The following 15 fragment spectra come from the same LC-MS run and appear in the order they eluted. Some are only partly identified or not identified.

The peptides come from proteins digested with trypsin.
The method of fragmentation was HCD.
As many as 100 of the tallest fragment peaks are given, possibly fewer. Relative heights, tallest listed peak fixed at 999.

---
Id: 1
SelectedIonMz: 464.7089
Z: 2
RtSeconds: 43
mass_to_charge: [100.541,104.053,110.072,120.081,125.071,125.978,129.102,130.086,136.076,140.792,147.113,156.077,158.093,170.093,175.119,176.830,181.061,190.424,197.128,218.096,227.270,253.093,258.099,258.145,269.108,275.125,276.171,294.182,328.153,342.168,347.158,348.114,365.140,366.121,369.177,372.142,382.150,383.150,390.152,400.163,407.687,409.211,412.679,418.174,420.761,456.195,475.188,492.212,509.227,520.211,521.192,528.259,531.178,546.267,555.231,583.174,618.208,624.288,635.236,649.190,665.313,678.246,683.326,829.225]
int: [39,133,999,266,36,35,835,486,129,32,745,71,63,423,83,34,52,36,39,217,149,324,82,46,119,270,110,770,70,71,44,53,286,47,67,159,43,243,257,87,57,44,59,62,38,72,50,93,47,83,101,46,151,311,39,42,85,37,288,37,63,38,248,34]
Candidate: NMHHDFK
How sure: high
Modifications: none
Error: +1.2 ppm
Measured neutral mass: 927.403 Da
Peptide ends: one end was not made by the enzyme
Assignments: 147.113 y(1), 294.182 y(2), 409.211 y(3), 546.267 y(4), 683.326 y(5), 342.168 y(5)++, 407.687 y(6)++, 383.150 b(3), 520.211 b(4), 635.236 b(5), 129.102 y(1)-H2O, 130.086 y(1)-NH3, 276.171 y(2)-H2O, 528.259 y(4)-H2O, 665.313 y(5)-H2O, 365.140 b(3)-H2O, 366.121 b(3)-NH3, 618.208 b(5)-NH3, 218.096 a(2), 492.212 a(4), 456.195 prec-NH3++, 253.093 internal HD, 269.108 internal MH, 275.125 internal HH, 390.152 internal HHD, 400.163 internal HDF, 521.192 internal MHHD, 104.053 M immonium, 110.072 H immonium, 120.081 F immonium

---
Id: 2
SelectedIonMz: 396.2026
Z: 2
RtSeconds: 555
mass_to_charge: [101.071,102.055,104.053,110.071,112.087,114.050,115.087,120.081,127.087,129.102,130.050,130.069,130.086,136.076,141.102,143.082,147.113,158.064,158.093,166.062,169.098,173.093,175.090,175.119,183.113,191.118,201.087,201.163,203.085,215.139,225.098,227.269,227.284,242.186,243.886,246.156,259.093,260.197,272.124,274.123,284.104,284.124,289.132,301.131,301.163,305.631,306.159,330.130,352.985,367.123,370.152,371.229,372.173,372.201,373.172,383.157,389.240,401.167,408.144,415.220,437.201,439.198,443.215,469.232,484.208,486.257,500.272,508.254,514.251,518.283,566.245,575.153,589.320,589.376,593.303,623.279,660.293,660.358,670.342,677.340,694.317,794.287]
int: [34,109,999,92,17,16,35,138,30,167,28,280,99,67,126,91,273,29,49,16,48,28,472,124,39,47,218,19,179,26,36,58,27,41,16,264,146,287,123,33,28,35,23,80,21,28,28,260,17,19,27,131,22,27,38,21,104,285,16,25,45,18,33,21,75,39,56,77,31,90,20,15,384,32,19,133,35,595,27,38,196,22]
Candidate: MAAEEIK
How sure: high
Modifications: none
Error: +1.5 ppm
Measured neutral mass: 790.391 Da
Peptide ends: one end was not made by the enzyme
Assignments: 147.113 y(1), 260.197 y(2), 389.240 y(3), 518.283 y(4), 589.320 y(5), 660.358 y(6), 203.085 b(2), 274.123 b(3), 129.102 y(1)-H2O, 130.086 y(1)-NH3, 242.186 y(2)-H2O, 371.229 y(3)-H2O, 500.272 y(4)-H2O, 175.090 a(2), 115.087 internal AA-CO, 143.082 internal AA, 173.093 internal AE-CO, 201.087 internal AE, 259.093 internal EE, 272.124 internal AAE, 330.130 internal AEE, 401.167 internal AAEE, 443.215 internal AEEI, 102.055 E immonium, 104.053 M immonium

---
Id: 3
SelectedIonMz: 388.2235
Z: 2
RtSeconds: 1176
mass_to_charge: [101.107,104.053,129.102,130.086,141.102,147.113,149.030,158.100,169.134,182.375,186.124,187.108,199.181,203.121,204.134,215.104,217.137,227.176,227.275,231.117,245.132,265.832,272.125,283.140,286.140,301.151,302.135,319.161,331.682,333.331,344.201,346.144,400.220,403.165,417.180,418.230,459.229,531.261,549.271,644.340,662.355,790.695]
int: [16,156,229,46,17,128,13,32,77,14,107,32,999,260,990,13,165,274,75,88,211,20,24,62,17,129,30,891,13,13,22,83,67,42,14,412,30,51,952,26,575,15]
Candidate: ILMVDGK
How sure: high
Modifications: none
Error: +1.9 ppm
Measured neutral mass: 774.432 Da
Peptide ends: one end was not made by the enzyme
Assignments: 147.113 y(1), 204.134 y(2), 319.161 y(3), 418.230 y(4), 549.271 y(5), 662.355 y(6), 331.682 y(6)++, 227.176 b(2), 129.102 y(1)-H2O, 130.086 y(1)-NH3, 186.124 y(2)-H2O, 187.108 y(2)-NH3, 301.151 y(3)-H2O, 302.135 y(3)-NH3, 400.220 y(4)-H2O, 531.261 y(5)-H2O, 644.340 y(6)-H2O, 199.181 a(2), 203.121 internal MV-CO, 215.104 internal VD, 217.137 internal LM-CO, 231.117 internal MV, 245.132 internal LM, 272.125 internal VDG, 344.201 internal LMV, 346.144 internal MVD, 403.165 internal MVDG, 459.229 internal LMVD, 101.107 K immonium, 104.053 M immonium

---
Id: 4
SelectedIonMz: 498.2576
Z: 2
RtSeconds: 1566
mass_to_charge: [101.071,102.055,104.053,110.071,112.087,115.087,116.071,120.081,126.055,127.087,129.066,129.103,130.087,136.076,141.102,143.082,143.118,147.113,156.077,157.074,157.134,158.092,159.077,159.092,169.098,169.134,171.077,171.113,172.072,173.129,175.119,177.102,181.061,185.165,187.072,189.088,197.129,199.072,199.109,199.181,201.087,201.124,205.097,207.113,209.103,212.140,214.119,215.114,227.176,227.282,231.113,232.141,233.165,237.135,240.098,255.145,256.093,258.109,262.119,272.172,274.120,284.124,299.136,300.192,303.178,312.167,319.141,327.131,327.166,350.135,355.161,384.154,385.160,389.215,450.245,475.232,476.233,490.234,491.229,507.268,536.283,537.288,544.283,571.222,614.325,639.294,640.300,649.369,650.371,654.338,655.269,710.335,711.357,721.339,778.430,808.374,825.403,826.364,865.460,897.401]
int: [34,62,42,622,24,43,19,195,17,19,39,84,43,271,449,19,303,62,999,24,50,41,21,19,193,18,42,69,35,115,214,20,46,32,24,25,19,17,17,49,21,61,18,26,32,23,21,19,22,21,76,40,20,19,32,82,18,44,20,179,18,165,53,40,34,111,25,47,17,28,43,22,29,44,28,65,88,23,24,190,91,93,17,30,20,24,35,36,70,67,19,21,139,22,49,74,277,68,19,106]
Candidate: AVNGFGFAGR
How sure: high
Modifications: none
Error: +2.2 ppm
Measured neutral mass: 994.501 Da
Peptide ends: one end was not made by the enzyme
Assignments: 175.119 y(1), 232.141 y(2), 303.178 y(3), 450.245 y(4), 507.268 y(5), 654.338 y(6), 711.357 y(7), 825.403 y(8), 171.113 b(2), 158.092 y(1)-NH3, 215.114 y(2)-NH3, 808.374 y(8)-NH3, 143.118 a(2), 262.119 internal GFG, 319.141 internal NGF, 112.087 R-NH3 immonium, 120.081 F immonium

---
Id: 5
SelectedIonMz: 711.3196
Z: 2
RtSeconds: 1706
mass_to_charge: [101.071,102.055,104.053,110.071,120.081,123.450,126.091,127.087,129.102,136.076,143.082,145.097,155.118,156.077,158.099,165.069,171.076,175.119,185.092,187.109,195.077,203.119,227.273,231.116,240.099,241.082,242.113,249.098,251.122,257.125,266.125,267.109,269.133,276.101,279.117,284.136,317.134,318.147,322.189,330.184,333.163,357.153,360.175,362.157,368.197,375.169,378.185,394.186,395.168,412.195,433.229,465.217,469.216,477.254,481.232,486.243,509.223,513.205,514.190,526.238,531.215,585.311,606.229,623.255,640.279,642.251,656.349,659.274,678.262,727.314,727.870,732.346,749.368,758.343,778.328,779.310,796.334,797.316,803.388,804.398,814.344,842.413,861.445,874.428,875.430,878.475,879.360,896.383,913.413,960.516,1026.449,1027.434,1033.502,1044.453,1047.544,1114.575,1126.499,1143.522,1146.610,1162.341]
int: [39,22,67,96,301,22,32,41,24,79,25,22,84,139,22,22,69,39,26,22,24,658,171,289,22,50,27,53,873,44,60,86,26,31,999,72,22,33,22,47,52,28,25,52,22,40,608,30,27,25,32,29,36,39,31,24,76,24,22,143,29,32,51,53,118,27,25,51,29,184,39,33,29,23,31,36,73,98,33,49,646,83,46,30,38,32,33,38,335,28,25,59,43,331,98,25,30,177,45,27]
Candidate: FMVMVSSNGGQQH
How sure: high
Modifications: none
Error: +1.3 ppm
Measured neutral mass: 1420.625 Da
Peptide ends: one end was not made by the enzyme
Assignments: 156.077 y(1), 284.136 y(2), 412.195 y(3), 469.216 y(4), 526.238 y(5), 640.279 y(6), 727.314 y(7), 814.344 y(8), 913.413 y(9), 1044.453 y(10), 1143.522 y(11), 279.117 b(2), 378.185 b(3), 509.223 b(4), 266.125 y(2)-H2O, 267.109 y(2)-NH3, 394.186 y(3)-H2O, 395.168 y(3)-NH3, 623.255 y(6)-NH3, 796.334 y(8)-H2O, 797.316 y(8)-NH3, 1026.449 y(10)-H2O, 1027.434 y(10)-NH3, 1126.499 y(11)-NH3, 360.175 b(3)-H2O, 251.122 a(2), 481.232 a(4), 187.109 internal VS, 231.116 internal MV, 257.125 internal QQ, 318.147 internal MVS, 330.184 internal VMV, 357.153 internal NGGQ, 362.157 internal MVM, 101.071 Q immonium, 104.053 M immonium, 110.071 H immonium, 120.081 F immonium

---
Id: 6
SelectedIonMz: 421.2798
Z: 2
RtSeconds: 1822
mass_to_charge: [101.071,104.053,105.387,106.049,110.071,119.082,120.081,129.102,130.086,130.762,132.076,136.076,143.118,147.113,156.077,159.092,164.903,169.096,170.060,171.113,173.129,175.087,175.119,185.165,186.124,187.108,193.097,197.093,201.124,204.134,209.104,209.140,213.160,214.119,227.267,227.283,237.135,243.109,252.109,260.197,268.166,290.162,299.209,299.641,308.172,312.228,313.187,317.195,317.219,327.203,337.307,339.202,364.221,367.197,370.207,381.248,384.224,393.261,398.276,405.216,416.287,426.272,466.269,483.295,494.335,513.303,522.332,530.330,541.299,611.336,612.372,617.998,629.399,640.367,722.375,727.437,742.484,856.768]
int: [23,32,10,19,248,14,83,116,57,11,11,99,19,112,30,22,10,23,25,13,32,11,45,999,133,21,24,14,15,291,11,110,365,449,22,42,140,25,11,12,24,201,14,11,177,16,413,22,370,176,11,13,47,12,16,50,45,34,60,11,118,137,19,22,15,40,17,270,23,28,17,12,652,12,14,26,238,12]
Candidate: VLVNVLGK
How sure: high
Modifications: none
Error: +2.1 ppm
Measured neutral mass: 840.545 Da
Peptide ends: one end was not made by the enzyme
Assignments: 147.113 y(1), 204.134 y(2), 317.219 y(3), 416.287 y(4), 530.330 y(5), 629.399 y(6), 742.484 y(7), 213.160 b(2), 312.228 b(3), 426.272 b(4), 129.102 y(1)-H2O, 130.086 y(1)-NH3, 186.124 y(2)-H2O, 187.108 y(2)-NH3, 299.209 y(3)-H2O, 398.276 y(4)-H2O, 513.303 y(5)-NH3, 612.372 y(6)-NH3, 185.165 a(2), 143.118 internal LG-CO, 171.113 internal LG, 214.119 internal VN, 313.187 internal VNV, 327.203 internal LVN, 384.224 internal NVLG

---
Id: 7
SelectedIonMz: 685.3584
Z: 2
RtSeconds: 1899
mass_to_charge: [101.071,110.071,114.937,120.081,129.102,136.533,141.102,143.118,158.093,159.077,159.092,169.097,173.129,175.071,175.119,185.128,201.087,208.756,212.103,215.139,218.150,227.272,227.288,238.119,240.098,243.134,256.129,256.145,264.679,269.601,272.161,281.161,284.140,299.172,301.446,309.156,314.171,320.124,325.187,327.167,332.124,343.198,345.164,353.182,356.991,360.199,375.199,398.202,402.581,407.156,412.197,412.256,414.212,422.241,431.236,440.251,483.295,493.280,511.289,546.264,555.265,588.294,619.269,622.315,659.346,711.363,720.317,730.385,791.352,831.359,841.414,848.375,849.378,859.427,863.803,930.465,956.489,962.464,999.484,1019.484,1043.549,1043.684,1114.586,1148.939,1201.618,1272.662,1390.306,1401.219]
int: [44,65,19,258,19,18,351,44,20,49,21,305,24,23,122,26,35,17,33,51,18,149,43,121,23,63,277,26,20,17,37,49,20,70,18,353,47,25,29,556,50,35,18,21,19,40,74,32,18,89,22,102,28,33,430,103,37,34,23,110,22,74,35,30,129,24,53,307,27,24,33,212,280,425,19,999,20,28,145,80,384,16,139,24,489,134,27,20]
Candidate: PASAIAEAIDAGQR
How sure: high
Modifications: none
Error: +1.8 ppm
Measured neutral mass: 1368.702 Da
Assignments: 175.119 y(1), 360.199 y(3), 431.236 y(4), 546.264 y(5), 659.346 y(6), 730.385 y(7), 859.427 y(8), 930.465 y(9), 1043.549 y(10), 1114.586 y(11), 1201.618 y(12), 1272.662 y(13), 169.097 b(2), 256.129 b(3), 327.167 b(4), 440.251 b(5), 511.289 b(6), 711.363 b(8), 158.093 y(1)-NH3, 414.212 y(4)-NH3, 841.414 y(8)-H2O, 238.119 b(3)-H2O, 309.156 b(4)-H2O, 422.241 b(5)-H2O, 493.280 b(6)-H2O, 622.315 b(7)-H2O, 141.102 a(2), 299.172 a(4), 412.256 a(5), 483.295 a(6), 159.077 internal AS, 185.128 internal AI, 201.087 internal AE, 272.161 internal SAI, 314.171 internal IAE, 343.198 internal ASAI, 101.071 Q immonium

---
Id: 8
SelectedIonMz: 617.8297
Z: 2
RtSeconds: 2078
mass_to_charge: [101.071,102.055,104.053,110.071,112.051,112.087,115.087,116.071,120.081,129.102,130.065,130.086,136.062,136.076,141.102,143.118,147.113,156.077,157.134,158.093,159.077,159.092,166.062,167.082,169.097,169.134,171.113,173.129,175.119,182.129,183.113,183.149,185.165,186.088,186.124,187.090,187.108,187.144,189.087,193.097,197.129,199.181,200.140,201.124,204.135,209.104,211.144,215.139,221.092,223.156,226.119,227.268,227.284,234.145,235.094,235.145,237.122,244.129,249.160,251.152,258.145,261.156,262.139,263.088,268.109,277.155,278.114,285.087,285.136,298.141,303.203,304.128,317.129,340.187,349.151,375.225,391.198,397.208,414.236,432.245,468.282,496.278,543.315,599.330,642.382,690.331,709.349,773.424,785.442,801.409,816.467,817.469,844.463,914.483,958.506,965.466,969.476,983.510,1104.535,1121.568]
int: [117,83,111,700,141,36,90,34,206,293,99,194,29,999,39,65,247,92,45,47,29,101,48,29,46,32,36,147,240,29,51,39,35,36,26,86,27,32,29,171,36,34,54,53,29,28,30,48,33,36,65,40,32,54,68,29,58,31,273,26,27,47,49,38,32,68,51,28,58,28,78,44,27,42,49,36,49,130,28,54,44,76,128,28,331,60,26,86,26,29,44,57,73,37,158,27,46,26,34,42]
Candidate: IYNAMPLEGVK
How sure: high
Modifications: none
Error: +1.7 ppm
Measured neutral mass: 1233.645 Da
Peptide ends: one end was not made by the enzyme
Assignments: 147.113 y(1), 303.203 y(3), 432.245 y(4), 642.382 y(6), 773.424 y(7), 844.463 y(8), 958.506 y(9), 1121.568 y(10), 277.155 b(2), 391.198 b(3), 690.331 b(6), 129.102 y(1)-H2O, 130.086 y(1)-NH3, 414.236 y(4)-H2O, 1104.535 y(10)-NH3, 249.160 a(2), 317.129 internal NAM, 340.187 internal PLE, 349.151 internal YNA, 397.208 internal PLEG, 496.278 internal PLEGV, 102.055 E immonium, 104.053 M immonium, 136.076 Y immonium

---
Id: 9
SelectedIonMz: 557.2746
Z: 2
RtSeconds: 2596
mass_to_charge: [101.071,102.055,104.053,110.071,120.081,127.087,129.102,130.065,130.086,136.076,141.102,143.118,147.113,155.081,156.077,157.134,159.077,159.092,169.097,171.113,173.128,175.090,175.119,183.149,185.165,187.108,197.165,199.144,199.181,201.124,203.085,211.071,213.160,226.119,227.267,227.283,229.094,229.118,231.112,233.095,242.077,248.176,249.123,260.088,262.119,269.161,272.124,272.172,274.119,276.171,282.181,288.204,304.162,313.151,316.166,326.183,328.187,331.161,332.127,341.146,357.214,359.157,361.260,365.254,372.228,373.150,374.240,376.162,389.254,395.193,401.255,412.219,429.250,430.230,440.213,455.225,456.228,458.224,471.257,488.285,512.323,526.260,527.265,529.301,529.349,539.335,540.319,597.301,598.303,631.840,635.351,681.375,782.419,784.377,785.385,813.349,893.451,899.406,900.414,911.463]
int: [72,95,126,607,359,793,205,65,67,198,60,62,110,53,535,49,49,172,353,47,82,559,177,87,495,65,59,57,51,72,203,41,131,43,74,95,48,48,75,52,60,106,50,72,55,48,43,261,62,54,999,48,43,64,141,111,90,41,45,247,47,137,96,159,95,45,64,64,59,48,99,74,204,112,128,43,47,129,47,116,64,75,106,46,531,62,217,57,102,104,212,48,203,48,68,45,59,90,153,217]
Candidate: AMEFFNNLK
How sure: fairly high
Modifications: none
Error: +2.0 ppm
Measured neutral mass: 1112.535 Da
Peptide ends: one end was not made by the enzyme
Assignments: 147.113 y(1), 374.240 y(3), 488.285 y(4), 635.351 y(5), 782.419 y(6), 911.463 y(7), 203.085 b(2), 332.127 b(3), 129.102 y(1)-H2O, 130.086 y(1)-NH3, 357.214 y(3)-NH3, 471.257 y(4)-NH3, 893.451 y(7)-H2O, 175.090 a(2), 102.055 E immonium, 104.053 M immonium, 120.081 F immonium

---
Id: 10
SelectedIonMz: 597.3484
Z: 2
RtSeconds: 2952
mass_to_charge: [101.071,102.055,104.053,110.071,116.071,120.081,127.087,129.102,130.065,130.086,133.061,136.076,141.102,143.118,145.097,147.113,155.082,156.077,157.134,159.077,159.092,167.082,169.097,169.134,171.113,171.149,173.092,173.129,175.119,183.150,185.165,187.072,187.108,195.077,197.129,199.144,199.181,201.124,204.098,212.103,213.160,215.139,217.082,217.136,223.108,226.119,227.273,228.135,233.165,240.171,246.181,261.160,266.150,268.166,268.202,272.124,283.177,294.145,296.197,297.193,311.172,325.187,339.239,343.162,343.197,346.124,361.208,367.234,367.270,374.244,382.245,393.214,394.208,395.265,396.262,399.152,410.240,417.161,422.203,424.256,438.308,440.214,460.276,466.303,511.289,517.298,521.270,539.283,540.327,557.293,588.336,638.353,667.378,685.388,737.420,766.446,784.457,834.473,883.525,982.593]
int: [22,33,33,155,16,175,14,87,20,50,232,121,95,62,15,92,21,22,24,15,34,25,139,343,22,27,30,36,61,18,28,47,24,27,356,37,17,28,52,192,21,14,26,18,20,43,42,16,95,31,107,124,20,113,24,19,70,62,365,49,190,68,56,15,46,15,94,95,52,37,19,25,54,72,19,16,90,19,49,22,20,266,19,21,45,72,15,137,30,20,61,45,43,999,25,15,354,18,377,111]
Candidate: [Carbamyl]-APVVVPAGVDVK
How sure: medium
Measured neutral mass: 1192.682 Da
Assignments: 147.113 y(1), 246.181 y(2), 361.208 y(3), 460.276 y(4), 517.298 y(5), 588.336 y(6), 685.388 y(7), 343.197 y(7)++, 784.457 y(8), 883.525 y(9), 982.593 y(10), 540.327 y(11)++, 212.103 b(2), 311.172 b(3), 410.240 b(4), 129.102 y(1)-H2O, 130.086 y(1)-NH3, 667.378 y(7)-H2O, 766.446 y(8)-H2O, 283.177 a(3), 382.245 a(4), 226.119 internal PAG, 228.135 internal AGV, 268.166 internal VPA, 272.124 internal GVD, 296.197 internal PVV, 325.187 internal VPAG, 343.162 internal AGVD, 367.234 internal VVPA, 395.265 internal PVVV, 440.214 internal PAGVD, 539.283 internal PAGVDV

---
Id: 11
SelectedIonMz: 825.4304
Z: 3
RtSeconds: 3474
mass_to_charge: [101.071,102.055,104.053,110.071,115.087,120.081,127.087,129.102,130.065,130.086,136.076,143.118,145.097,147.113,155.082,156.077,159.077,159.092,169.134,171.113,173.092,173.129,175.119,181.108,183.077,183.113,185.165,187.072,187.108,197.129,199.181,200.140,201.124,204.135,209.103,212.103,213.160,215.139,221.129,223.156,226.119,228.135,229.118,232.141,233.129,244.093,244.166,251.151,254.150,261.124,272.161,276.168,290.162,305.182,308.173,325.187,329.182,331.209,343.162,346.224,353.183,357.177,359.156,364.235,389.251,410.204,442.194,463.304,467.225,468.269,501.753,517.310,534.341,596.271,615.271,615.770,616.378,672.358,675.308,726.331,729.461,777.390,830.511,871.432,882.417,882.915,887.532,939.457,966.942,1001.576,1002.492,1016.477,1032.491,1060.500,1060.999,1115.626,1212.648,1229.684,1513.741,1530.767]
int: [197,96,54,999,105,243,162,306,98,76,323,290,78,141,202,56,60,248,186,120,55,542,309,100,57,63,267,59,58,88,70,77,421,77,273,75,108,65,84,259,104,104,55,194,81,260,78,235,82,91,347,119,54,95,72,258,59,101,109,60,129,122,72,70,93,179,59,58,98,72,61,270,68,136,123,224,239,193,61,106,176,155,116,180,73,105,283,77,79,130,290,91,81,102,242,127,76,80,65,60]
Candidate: TVAVTEQTIDWNNNGTLVQITR isolated at M+1
How sure: high
Modifications: none
Measured neutral mass: 2473.269 Da (M+1 peak)
Assignments: 175.119 y(1), 276.168 y(2), 389.251 y(3), 517.310 y(4), 616.378 y(5), 729.461 y(6), 830.511 y(7), 887.532 y(8), 1001.576 y(9), 1115.626 y(10), 1530.767 y(13), 201.124 b(2), 272.161 b(3), 1513.741 y(13)-NH3, 183.113 b(2)-H2O, 254.150 b(3)-H2O, 173.129 a(2), 244.166 a(3), 359.156 internal TEQ, 101.071 Q immonium, 102.055 E immonium, 159.092 W immonium

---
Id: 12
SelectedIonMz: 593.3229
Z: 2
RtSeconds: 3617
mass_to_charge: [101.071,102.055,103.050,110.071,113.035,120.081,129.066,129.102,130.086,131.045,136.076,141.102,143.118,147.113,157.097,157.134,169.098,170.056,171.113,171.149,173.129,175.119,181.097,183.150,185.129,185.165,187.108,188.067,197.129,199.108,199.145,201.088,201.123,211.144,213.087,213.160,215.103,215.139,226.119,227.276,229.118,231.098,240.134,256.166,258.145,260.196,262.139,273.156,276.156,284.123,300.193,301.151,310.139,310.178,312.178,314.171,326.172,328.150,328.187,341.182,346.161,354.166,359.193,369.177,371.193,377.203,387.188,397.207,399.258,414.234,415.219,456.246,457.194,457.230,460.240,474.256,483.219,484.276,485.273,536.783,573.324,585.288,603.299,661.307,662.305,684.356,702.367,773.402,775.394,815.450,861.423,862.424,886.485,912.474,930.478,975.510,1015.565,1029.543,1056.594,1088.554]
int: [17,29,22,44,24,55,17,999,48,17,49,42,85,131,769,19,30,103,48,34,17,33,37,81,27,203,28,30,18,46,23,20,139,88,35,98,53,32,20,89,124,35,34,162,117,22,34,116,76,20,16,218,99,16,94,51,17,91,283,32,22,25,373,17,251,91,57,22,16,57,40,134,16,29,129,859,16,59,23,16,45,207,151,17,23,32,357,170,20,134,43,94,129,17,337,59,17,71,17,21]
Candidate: [Carbamyl]-LVDIVEPTEK
How sure: fairly high
Modifications: carbamylation on the N-terminus
Error: +2.0 ppm
Measured neutral mass: 1184.631 Da
Assignments: 147.113 y(1), 276.156 y(2), 377.203 y(3), 474.256 y(4), 603.299 y(5), 702.367 y(6), 815.450 y(7), 930.478 y(8), 1029.543 y(9), 157.097 b(1), 256.166 b(2), 371.193 b(3), 484.276 b(4), 130.086 y(1)-NH3, 258.145 y(2)-H2O, 359.193 y(3)-H2O, 456.246 y(4)-H2O, 457.230 y(4)-NH3, 585.288 y(5)-H2O, 684.356 y(6)-H2O, 912.474 y(8)-H2O, 129.102 a(1), 171.113 internal PT-CO, 181.097 internal PT-H2O, 185.165 internal IV-CO, 187.108 internal VD-CO, 199.108 internal PT, 201.123 internal DI-CO, 213.087 internal TE-H2O, 213.160 internal IV, 215.103 internal VD, 229.118 internal DI, 231.098 internal TE, 310.139 internal EPT-H2O, 326.172 internal VEP, 328.150 internal EPT, 328.187 internal VDI, 457.194 internal EPTE, 102.055 E immonium

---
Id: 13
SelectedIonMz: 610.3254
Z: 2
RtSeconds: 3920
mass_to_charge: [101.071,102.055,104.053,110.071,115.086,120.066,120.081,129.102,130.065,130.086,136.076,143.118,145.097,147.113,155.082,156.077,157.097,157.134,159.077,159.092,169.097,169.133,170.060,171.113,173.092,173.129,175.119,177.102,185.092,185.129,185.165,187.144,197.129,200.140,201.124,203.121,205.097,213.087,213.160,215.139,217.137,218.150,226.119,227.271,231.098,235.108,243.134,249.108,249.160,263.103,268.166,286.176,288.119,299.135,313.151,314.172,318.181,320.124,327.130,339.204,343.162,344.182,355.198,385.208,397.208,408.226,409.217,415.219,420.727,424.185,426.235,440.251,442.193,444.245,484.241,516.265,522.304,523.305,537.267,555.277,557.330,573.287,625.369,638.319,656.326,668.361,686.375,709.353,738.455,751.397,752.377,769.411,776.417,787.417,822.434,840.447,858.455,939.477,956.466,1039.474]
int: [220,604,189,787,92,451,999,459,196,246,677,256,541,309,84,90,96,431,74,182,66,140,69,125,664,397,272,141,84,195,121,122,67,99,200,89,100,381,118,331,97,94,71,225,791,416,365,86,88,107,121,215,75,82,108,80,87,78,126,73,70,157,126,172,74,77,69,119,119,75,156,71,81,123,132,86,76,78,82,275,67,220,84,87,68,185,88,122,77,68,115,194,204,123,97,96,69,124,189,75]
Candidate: TAIESALTALET
How sure: high
Modifications: none
Error: +1.6 ppm
Measured neutral mass: 1218.636 Da
Peptide ends: one end was not made by the enzyme
Assignments: 120.066 y(1), 249.108 y(2), 173.092 b(2), 286.176 b(3), 415.219 b(4), 573.287 b(6), 686.375 b(7), 787.417 b(8), 858.455 b(9), 102.055 y(1)-H2O, 231.098 y(2)-H2O, 344.182 y(3)-H2O, 516.265 y(5)-H2O, 155.082 b(2)-H2O, 268.166 b(3)-H2O, 397.208 b(4)-H2O, 484.241 b(5)-H2O, 555.277 b(6)-H2O, 668.361 b(7)-H2O, 769.411 b(8)-H2O, 840.447 b(9)-H2O, 145.097 a(2), 288.119 internal ESA, 314.172 internal AIE

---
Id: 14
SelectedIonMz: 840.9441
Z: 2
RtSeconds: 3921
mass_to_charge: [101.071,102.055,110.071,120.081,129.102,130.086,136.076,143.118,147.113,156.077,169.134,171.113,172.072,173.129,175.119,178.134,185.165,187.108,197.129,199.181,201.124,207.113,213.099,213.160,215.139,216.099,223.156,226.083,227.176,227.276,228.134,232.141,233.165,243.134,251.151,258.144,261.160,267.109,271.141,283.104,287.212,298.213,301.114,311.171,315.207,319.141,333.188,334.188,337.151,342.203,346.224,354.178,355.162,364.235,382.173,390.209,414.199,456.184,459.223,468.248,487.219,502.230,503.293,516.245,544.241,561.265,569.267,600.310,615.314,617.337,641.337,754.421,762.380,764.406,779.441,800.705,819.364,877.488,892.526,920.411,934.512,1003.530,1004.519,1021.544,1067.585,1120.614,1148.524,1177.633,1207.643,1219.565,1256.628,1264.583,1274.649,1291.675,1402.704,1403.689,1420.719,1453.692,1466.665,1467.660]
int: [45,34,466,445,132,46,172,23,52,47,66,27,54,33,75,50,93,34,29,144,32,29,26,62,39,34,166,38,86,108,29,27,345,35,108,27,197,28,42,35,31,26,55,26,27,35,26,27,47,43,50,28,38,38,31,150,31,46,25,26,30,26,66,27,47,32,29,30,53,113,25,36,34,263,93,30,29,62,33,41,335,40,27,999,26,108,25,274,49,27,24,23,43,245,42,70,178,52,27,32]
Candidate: FLENGVSGIFNLGTGR
How sure: high
Modifications: none
Error: +6.3 ppm
Measured neutral mass: 1679.874 Da
Peptide ends: one end was not made by the enzyme
Assignments: 175.119 y(1), 232.141 y(2), 333.188 y(3), 503.293 y(5), 617.337 y(6), 764.406 y(7), 877.488 y(8), 934.512 y(9), 1021.544 y(10), 1120.614 y(11), 1177.633 y(12), 1420.719 y(14), 261.160 b(2), 561.265 b(5), 1291.675 b(12), 600.310 y(6)-NH3, 1003.530 y(10)-H2O, 1004.519 y(10)-NH3, 1402.704 y(14)-H2O, 1403.689 y(14)-NH3, 487.219 b(4)-NH3, 544.241 b(5)-NH3, 1274.649 b(12)-NH3, 233.165 a(2), 143.118 internal GI-CO, 171.113 internal GI, 172.072 internal NG, 187.108 internal VS, 215.139 internal LE-CO, 216.099 internal GTG, 228.134 internal NL, 243.134 internal LE, 258.144 internal SGI, 271.141 internal NGV, 283.104 internal ENG-H2O, 301.114 internal ENG, 414.199 internal LENG, 102.055 E immonium, 120.081 F immonium

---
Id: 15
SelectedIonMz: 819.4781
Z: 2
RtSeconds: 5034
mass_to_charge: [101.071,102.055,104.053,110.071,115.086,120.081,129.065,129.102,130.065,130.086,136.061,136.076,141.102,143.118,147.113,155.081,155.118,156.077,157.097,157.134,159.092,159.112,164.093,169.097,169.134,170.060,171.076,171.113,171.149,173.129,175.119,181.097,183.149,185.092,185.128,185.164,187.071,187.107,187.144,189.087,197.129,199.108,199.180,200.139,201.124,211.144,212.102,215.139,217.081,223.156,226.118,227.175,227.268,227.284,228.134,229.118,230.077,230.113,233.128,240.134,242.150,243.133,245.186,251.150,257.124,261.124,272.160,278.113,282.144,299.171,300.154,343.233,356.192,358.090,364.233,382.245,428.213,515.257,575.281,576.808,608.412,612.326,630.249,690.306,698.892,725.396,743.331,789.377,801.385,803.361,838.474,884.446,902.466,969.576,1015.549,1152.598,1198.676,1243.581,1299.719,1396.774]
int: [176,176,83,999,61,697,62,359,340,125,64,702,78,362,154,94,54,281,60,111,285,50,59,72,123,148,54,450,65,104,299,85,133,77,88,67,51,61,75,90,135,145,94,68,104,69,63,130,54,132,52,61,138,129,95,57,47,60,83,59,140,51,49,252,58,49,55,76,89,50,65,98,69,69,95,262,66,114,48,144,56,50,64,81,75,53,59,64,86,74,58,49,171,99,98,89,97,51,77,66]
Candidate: GLAPTTQFDVLIHIL
How sure: medium
Measured neutral mass: 1636.942 Da
Assignments: 245.186 y(2), 382.245 y(3), 608.412 y(5), 969.576 y(8), 1198.676 y(10), 1299.719 y(11), 1396.774 y(12), 698.892 y(12)++, 171.113 b(2), 242.150 b(3), 227.175 y(2)-H2O, 364.233 y(3)-H2O, 725.396 y(13)-H2O++, 143.118 a(2), 282.144 internal PTT-H2O, 300.154 internal PTT, 428.213 internal PTTQ, 575.281 internal PTTQF, 690.306 internal PTTQFD, 101.071 Q immonium, 110.071 H immonium, 120.081 F immonium